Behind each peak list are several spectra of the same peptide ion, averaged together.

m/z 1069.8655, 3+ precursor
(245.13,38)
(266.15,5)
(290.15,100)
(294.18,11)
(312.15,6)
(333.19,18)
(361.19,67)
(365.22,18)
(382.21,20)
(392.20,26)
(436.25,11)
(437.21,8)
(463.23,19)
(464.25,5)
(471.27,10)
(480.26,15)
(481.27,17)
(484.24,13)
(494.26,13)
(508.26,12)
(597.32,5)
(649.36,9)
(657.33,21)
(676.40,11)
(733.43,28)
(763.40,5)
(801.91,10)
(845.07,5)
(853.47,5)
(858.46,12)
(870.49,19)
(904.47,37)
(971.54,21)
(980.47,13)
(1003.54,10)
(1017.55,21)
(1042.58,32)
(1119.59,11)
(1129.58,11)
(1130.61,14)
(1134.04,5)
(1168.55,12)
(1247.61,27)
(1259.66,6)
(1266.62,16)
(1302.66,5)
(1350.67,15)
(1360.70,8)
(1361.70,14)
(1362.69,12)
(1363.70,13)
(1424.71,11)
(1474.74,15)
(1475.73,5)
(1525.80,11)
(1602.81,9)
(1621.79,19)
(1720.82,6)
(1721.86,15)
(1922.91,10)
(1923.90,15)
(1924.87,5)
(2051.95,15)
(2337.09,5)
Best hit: AAFAFPAPVANVESDVGC[+57.0215]L[+31.9898]ELFHGPTLAFK (confidence 0.99)
Modifications: carbamidomethylation on C18 and dioxidation on L19
Theoretical neutral mass: 3206.5747 Da
Matched intensity: 58%
Bond coverage: 16 of 29
From protein: Threonine synthase (thrC, P00934)
Location: 78-107
Species: Escherichia coli
Order not fixed by the main ion series: A1-F3, P6-V9, A10-V12, S14-D15, G17-L19, P25-L27, F29-K30
Ion assignments:
internal FP: 245.13
internal PAP: 266.15
b3+: 290.15
y2+: 294.18
a4+: 333.19
b4+: 361.19
y3+: 365.22
internal PVAN: 382.21
internal PAPVA: 436.25
internal AFAF: 437.21
internal FAFP: 463.23
internal FAFP isotope: 464.25
a5+: 480.26
internal PVANV: 481.27
b5+: 508.26
y6+: 676.40
y7+: 733.43
y8-NH3+: 853.47
y8+: 870.49
y9+: 1017.55
y10+: 1130.61
y21++: 1168.55
y11+: 1259.66
b24++: 1266.62
y25++: 1350.67
y14+: 1621.79
y15+: 1720.82
y17+: 1922.91
y17+ isotope: 1923.90
y17+ 2nd isotope: 1924.87
y18+: 2051.95

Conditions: In terms of species, the sample is from Escherichia coli. Fragmentation by HCD.